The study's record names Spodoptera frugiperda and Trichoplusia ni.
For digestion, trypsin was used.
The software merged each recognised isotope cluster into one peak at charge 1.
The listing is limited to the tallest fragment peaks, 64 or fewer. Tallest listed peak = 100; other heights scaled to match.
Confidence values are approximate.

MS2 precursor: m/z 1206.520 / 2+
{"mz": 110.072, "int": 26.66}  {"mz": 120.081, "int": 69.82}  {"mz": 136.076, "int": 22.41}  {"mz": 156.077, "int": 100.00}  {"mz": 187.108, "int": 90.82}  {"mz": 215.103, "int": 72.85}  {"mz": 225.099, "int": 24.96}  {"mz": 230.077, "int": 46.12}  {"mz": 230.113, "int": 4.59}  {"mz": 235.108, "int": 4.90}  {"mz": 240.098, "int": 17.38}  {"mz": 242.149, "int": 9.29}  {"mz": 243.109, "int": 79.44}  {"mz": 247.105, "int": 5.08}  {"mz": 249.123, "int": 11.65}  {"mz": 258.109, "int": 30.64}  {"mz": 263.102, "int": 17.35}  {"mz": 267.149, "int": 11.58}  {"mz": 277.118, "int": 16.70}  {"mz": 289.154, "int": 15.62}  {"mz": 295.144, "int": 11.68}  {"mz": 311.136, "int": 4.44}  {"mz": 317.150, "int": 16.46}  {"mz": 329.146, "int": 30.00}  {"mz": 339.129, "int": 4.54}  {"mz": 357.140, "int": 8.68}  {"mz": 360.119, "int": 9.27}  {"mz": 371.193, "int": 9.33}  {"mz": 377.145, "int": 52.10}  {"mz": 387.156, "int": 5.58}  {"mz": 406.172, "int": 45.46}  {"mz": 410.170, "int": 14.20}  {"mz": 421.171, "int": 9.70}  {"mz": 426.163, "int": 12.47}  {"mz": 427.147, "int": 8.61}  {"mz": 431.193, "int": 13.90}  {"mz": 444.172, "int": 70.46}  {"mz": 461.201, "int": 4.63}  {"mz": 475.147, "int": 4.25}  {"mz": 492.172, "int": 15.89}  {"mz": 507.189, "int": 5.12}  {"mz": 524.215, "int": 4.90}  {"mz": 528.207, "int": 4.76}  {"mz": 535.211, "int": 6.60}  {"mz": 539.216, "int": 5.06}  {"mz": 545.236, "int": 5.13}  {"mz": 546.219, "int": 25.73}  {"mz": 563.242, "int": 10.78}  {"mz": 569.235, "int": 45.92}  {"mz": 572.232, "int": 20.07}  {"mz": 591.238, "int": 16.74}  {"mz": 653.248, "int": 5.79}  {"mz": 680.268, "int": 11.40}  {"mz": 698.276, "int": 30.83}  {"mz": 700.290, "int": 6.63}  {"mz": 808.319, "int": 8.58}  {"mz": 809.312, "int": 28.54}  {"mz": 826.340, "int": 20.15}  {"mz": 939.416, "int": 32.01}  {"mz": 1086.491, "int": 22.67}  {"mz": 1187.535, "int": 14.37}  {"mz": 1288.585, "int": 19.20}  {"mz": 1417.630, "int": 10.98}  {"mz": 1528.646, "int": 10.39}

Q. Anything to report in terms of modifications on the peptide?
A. The answer is no.

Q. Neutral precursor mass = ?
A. The calculation (m/z − 1.00728) × 2 returns 2411.025 Da.

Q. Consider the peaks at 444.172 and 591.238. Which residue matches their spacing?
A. Measured gap 147.066 versus residue mass 147.068: a match to phenylalanine (F).

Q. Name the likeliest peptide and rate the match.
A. DVNDFFEQETTFLQEYYSH - very high, 99%

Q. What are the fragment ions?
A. {"y1": 156.077, "a2": 187.108, "y2": 243.109, "b2": 215.103, "b4": 444.172, "imm. F": 120.081, "internal-NDF": 377.145, "internal-ND": 230.077, "y4": 569.235, "y3": 406.172, "y7": 939.416, "y5": 698.276, "internal-EQ": 258.109, "b3": 329.146, "y6-NH3": 809.312, "imm. H": 110.072, "y2-H2O": 225.099, "y8": 1086.491, "imm. Y": 136.076, "y6": 826.340, "y10": 1288.585, "internal-EQ-H2O": 240.098, "internal-DF": 263.102, "b5": 591.238, "internal-FE": 277.118, "y9": 1187.535, "internal-DFF": 410.170, "b4-H2O": 426.163, "internal-FF": 295.144, "internal-TF": 249.123, "internal-FF-CO": 267.149, "y5-H2O": 680.268, "y11": 1417.630, "a5": 563.242, "internal-QEY": 421.171, "internal-LQE": 371.193, "internal-LQ": 242.149, "b4-NH3": 427.147, "y6-H2O": 808.319, "internal-DFFE": 539.216, "internal-NDFF": 524.215, "internal-DF-CO": 235.108, "internal-EQ-CO": 230.113, "b3-H2O": 311.136}

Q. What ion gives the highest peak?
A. mz=156.077; ion=y1; description=the last residue (H), charge 1+

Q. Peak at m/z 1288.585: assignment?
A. The m/z 1288.585 peak is y10, meaning the last 10 residues (TTFLQEYYSH), charge 1+.